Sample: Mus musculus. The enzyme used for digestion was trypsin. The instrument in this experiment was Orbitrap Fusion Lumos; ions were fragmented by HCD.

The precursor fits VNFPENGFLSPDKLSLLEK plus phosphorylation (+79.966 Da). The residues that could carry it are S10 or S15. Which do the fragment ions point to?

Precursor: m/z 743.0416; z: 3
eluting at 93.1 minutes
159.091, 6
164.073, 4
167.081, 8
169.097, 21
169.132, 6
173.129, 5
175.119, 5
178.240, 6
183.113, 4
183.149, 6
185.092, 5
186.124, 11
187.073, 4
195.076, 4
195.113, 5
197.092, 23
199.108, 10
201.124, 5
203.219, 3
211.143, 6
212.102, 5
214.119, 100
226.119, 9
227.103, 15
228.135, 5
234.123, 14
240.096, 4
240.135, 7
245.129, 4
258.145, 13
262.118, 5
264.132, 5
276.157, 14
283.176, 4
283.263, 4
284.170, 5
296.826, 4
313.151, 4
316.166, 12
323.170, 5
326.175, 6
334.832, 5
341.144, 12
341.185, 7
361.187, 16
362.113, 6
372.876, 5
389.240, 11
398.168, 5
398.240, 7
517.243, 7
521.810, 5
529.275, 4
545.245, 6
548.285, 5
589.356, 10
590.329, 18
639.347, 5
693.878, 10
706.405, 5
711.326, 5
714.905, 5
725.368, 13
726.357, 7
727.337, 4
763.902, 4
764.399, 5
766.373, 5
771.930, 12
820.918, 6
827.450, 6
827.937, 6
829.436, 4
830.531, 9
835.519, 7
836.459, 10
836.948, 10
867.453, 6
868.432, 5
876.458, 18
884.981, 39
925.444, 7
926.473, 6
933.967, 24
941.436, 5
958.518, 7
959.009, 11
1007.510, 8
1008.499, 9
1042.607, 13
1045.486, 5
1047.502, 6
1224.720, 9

Ion evidence (y5 at 589.356, y7 at 830.531 and y9 at 1042.607) fits S10, not S15. Site = S10; peptide = VNFPENGFLS[+79.9663]PDKLSLLEK.

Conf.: almost certain, 99%
Fragment annotation: 276.157 -> y2 +EK | 389.240 -> y3 +L | 589.356 -> y5 +SL | 830.531 -> y7 +KL | 1042.607 -> y9 +PD | 521.810 -> y9++ | 763.902 -> y13++ | 820.918 -> y14++ +N | 933.967 -> y16++ +PE | 214.119 -> b2 +VN | 361.187 -> b3 +F | 258.145 -> y2-H2O | 1224.720 -> y11-H3PO4 | 714.905 -> y13-H3PO4++ | 771.930 -> y14-H3PO4++ | 836.459 -> y15-H3PO4++ | 884.981 -> y16-H3PO4++ | 925.444 -> y16-NH3++ | 958.518 -> y17-H3PO4++ | 197.092 -> b2-NH3 | 186.124 -> a2 | 173.129 -> internal LS-CO | 183.113 -> internal LS-H2O | 199.108 -> internal PE-CO | 201.124 -> internal LS | 227.103 -> internal PE | 234.123 -> internal NF-CO | 245.129 -> internal FP | 262.118 -> internal NF | 341.144 -> internal PEN | 341.185 -> internal PDK | 398.168 -> internal PENG | 764.399 -> y13++ isotope